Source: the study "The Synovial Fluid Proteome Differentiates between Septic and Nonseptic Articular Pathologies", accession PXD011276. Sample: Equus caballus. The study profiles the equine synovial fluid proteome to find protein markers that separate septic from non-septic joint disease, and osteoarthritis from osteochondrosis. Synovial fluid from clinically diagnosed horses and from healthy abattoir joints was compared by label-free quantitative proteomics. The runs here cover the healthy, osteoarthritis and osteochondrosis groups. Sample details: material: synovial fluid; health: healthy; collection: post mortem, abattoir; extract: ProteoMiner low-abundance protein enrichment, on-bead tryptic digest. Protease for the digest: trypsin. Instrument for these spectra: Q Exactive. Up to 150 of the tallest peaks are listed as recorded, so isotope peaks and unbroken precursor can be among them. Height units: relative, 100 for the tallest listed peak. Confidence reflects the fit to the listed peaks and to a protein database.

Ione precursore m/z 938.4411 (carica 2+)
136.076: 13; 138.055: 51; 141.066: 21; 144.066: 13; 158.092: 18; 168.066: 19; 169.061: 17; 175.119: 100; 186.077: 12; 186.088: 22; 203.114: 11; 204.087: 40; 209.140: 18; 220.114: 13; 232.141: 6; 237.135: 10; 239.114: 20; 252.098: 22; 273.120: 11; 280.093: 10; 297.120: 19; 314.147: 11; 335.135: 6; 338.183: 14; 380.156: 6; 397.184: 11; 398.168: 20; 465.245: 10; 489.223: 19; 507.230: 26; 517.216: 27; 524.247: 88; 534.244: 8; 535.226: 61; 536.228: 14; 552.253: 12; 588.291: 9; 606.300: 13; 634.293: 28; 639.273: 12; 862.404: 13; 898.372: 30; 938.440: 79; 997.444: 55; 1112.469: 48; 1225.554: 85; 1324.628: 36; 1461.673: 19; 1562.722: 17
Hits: no peptide assigned